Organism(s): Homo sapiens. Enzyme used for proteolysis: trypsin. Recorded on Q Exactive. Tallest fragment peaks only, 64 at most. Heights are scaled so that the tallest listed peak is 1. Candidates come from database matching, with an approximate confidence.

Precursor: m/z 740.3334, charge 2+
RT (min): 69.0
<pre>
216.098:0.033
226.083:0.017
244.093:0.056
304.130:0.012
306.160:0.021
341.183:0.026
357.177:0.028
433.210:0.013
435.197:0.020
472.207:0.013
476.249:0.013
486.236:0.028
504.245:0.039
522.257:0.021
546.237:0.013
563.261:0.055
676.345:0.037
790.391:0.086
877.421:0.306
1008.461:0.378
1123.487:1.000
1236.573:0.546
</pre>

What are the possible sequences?
NEIDMSNIQEMR (confident, 99%)

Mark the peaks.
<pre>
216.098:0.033 [a2+]
226.083:0.017 [b2-H2O+]
244.093:0.056 [b2+]
304.130:0.012 [unknown]
306.160:0.021 [y2+]
341.183:0.026 [unknown]
357.177:0.028 [b3+]
433.210:0.013 [unknown]
435.197:0.020 [unknown]
472.207:0.013 [b4+]
476.249:0.013 [unknown]
486.236:0.028 [unknown]
504.245:0.039 [unknown]
522.257:0.021 [unknown]
546.237:0.013 [y4-NH3+]
563.261:0.055 [y4+]
676.345:0.037 [y5+]
790.391:0.086 [y6+]
877.421:0.306 [y7+]
1008.461:0.378 [y8+]
1123.487:1.000 [y9+]
1236.573:0.546 [y10+]
</pre>

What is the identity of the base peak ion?
That's y9+ at m/z 1123.487, in other words the last 9 residues (DMSNIQEMR), charge 1+.

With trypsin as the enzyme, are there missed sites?
It has none.

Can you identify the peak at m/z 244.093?
m/z 244.093 = b2+; the first 2 residues (NE), charge 1+.